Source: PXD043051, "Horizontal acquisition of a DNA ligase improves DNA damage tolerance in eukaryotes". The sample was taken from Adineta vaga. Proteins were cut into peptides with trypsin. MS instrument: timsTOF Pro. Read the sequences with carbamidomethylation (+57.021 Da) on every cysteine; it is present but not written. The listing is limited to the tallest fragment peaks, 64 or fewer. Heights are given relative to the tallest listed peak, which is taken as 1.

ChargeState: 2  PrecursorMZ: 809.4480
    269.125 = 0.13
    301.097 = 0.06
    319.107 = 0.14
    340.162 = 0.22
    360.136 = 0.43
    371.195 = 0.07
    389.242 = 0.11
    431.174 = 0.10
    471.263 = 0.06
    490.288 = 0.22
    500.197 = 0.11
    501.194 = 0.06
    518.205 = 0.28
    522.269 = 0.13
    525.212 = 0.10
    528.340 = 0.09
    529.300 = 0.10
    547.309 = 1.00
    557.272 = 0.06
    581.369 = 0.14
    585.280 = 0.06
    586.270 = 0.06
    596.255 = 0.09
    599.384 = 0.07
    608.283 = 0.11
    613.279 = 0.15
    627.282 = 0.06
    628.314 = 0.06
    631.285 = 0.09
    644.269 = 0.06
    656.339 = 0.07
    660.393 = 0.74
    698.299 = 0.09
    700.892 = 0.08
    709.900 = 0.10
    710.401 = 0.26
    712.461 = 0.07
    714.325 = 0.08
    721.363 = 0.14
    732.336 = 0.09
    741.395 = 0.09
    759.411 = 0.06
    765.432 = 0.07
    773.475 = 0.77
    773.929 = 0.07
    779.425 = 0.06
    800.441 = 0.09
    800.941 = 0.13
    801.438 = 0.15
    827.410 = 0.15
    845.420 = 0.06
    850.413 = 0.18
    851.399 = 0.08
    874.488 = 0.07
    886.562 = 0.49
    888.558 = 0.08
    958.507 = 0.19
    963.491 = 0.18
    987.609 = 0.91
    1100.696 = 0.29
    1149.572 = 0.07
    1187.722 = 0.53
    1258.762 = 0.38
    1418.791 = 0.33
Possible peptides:
1. AQCASLTLLIGTLEK, almost certain
Monoisotopic mass: 1616.8807 Da | Precursor error: +0.4 ppm | Explained intensity: 72% | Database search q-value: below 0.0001 | Neutral mass: 1616.881 Da | Order taken from the database: L13-K15
Peak identities: 389.242 y3+ | 490.288 y4+ | 547.309 y5+ | 660.393 y6+ | 773.475 y7+ | 886.562 y8+ | 987.609 y9+ | 1100.696 y10+ | 1187.722 y11+ | 1258.762 y12+ | 1418.791 y13+ | 709.900 y13++ | 773.929 y14++ | 360.136 b3+ | 431.174 b4+ | 518.205 b5+ | 631.285 b6+ | 732.336 b7+ | 845.420 b8+ | 958.507 b9+ | 529.300 y5-H2O+ | 700.892 y13-H2O++ | 500.197 b5-H2O+ | 613.279 b6-H2O+ | 714.325 b7-H2O+ | 827.410 b8-H2O+ | 800.441 p-H2O++ | 800.941 p-NH3++ | 301.097 int CAS-H2O | 319.107 int CAS | 801.438 p-NH3++ M+1